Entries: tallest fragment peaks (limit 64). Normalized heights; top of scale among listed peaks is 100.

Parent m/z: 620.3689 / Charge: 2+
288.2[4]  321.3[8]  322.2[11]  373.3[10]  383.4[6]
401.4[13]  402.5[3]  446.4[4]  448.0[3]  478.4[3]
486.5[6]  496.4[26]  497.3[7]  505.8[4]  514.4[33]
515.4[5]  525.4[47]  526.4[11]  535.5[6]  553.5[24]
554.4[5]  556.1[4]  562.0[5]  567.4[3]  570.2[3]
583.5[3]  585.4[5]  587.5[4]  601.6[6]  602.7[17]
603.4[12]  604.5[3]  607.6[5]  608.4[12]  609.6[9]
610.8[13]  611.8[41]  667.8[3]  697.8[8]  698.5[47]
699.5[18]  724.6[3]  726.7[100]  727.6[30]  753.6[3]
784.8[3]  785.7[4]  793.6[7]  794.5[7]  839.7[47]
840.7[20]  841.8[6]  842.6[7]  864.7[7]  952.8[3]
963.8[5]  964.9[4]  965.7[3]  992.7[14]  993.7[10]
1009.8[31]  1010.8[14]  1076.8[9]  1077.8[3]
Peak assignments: 726.7 [y6]; 839.7 [y7 +L]; 1009.8 [y9 +GL]; 288.2 [b3 +TEG]; 401.4 [b4 +L]; 514.4 [b5 +L]; 724.6 [b7 +PL]; 992.7 [y9-NH3]; 383.4 [b4-H2O]; 373.3 [a4]; 486.5 [a5]; 583.5 [a6]; 496.4 [b5-H2O or y9-H2O^2]; 611.8 [prec-H2O^2]; 402.5 [b4 isotope]; 515.4 [b5 isotope]; 727.6 [y6 isotope]; 840.7 [y7 isotope]; 993.7 [y9-NH3 isotope]; 1010.8 [y9 isotope]
Interpretation: TEGLLPLEVLR - confident, 99%
Modified residues: none
Calculated monoisotopic mass: 1238.7234 Da
Matched intensity: 52%
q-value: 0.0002
Protein match: Thioredoxin domain-containing protein (SELMODRAFT_182565, D8RQF8)
Species: Selaginella moellendorffii
Measured neutral mass: 1238.723 Da
Order taken from the database: T1-E2, P6-L7, E8-R11

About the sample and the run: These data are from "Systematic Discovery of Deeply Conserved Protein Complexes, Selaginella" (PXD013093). The sample derives from Selaginella moellendorffii. Sample details: run type: fraction series; material: green tissue; extract: native protein extract, size exclusion chromatography; fraction: SEC fraction 05. The proteins had been digested by trypsin. Measurements were performed with Orbitrap Fusion Lumos as the instrument. Fragments were measured at unit resolution, so match them within 0.5 m/z.